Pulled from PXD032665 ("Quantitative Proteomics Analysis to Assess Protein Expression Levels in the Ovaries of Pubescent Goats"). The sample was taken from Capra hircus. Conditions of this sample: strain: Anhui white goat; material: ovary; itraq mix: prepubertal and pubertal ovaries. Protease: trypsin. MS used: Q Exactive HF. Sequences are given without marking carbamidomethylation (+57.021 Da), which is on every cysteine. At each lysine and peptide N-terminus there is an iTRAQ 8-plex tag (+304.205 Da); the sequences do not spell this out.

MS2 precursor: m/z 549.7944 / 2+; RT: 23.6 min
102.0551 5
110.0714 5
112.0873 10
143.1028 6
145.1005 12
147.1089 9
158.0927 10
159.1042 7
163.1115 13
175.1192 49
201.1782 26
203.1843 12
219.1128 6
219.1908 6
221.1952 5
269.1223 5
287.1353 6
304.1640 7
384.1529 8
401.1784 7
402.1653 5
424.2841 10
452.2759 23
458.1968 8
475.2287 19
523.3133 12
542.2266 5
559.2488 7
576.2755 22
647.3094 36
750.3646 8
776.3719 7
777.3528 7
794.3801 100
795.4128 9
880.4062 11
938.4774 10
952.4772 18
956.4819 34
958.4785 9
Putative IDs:
- FATGNER | 0.98
Elemental formula: C40[13C]7H75N14[15N]O15
Precursor error: -2.7 ppm
Explained intensity: 41%
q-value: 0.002
Source protein: Collagen type VI alpha 2 chain (COL6A2, A0A8C2NYE0)
Residues: 882-888
Measured neutral mass: 1097.574 Da
Peak identities:
102.0551 5 imm. E
110.0714 5 unassigned
112.0873 10 imm. R-NH3
143.1028 6 unassigned
145.1005 12 unassigned
147.1089 9 unassigned
158.0927 10 y1-NH3
159.1042 7 unassigned
163.1115 13 unassigned
175.1192 49 y1
201.1782 26 unassigned
203.1843 12 unassigned
219.1128 6 unassigned
219.1908 6 unassigned
221.1952 5 unassigned
269.1223 5 unassigned
287.1353 6 y2-NH3
304.1640 7 y2
384.1529 8 unassigned
401.1784 7 y3-NH3
402.1653 5 internal TGNE
424.2841 10 a1
452.2759 23 b1
458.1968 8 y4-NH3
475.2287 19 y4
523.3133 12 b2
542.2266 5 unassigned
559.2488 7 y5-NH3
576.2755 22 y5
647.3094 36 y6
750.3646 8 unassigned
776.3719 7 unassigned
777.3528 7 unassigned
794.3801 100 unassigned
795.4128 9 unassigned
880.4062 11 unassigned
938.4774 10 unassigned
952.4772 18 unassigned
956.4819 34 unassigned
958.4785 9 unassigned